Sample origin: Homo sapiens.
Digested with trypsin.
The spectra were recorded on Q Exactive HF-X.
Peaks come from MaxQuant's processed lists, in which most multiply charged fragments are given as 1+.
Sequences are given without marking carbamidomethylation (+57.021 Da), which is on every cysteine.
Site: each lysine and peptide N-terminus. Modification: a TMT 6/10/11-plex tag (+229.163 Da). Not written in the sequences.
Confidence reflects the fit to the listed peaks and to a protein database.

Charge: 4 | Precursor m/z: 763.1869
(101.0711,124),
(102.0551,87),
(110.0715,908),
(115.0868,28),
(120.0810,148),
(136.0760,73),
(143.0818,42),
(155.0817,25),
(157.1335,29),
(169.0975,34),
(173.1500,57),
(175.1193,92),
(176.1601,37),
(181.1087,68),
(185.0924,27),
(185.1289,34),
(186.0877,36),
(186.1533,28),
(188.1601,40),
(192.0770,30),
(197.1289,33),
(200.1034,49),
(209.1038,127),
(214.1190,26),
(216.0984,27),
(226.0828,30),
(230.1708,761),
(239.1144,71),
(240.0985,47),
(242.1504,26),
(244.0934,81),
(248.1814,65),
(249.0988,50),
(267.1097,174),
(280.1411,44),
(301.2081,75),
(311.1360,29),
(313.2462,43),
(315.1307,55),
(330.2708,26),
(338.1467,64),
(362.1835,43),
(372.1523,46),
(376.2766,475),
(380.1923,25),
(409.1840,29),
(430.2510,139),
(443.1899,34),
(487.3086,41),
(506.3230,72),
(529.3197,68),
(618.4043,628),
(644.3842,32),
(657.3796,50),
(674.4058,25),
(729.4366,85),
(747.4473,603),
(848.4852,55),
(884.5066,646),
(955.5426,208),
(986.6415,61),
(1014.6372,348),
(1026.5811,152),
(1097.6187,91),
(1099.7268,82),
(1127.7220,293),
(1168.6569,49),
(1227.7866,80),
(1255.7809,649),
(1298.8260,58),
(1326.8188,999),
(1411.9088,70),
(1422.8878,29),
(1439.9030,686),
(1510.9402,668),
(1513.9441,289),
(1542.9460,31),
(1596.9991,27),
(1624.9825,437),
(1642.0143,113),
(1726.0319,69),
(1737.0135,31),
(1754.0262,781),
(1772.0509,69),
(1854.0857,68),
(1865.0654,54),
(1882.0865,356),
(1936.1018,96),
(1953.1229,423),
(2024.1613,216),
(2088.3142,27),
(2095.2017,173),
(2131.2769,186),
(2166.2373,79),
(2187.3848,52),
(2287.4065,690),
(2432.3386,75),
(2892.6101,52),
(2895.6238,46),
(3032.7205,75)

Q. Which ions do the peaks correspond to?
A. immonium Q at 101.0711, immonium E at 102.0551, immonium H at 110.0715, internal AA-CO at 115.0868, internal AA at 143.0818, internal AL-CO at 157.1335, internal AH-CO at 181.1087, internal AL at 185.1289, internal AN at 186.0877, internal QA at 200.1034, internal AH at 209.1038, internal AAA at 214.1190, internal NE-CO at 216.0984, internal NE-H2O at 226.0828, tag ion at 230.1708, internal HE-CO at 239.1144, internal LQ at 242.1504, internal NE at 244.0934, internal HE-H2O at 249.0988, internal HE at 267.1097, internal AAH at 280.1411, b1 at 301.2081, internal ANE at 315.1307, internal AHE at 338.1467, internal HEL-H2O at 362.1835, internal NEQ at 372.1523, y1 at 376.2766, internal HEL at 380.1923, internal AAHE at 409.1840, b2 at 430.2510, internal ANEQ at 443.1899, y2-H2O at 487.3086, b3 at 529.3197, y3 at 618.4043, b4 at 657.3796, y4-H2O at 729.4366, y4 at 747.4473, y5 at 884.5066, y6 at 955.5426, a5 at 986.6415, b5 at 1014.6372, y7 at 1026.5811, y8 at 1097.6187, a6 at 1099.7268, b6 at 1127.7220, y9 at 1168.6569, a7 at 1227.7866, b7 at 1255.7809, a8 at 1298.8260, b8 at 1326.8188, a9 at 1411.9088, b9-NH3 at 1422.8878, b9 at 1439.9030, b10 at 1510.9402, a11 at 1596.9991, b11 at 1624.9825, a12 at 1726.0319, b12-NH3 at 1737.0135, b12 at 1754.0262, a13 at 1854.0857, b13-NH3 at 1865.0654, b13 at 1882.0865, b14-NH3 at 1936.1018, b14 at 1953.1229, b15 at 2024.1613, b16 at 2095.2017, b17 at 2166.2373, b19 at 2432.3386

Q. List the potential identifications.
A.
  AEVQKLQALANEQAAAAHELEK [99%]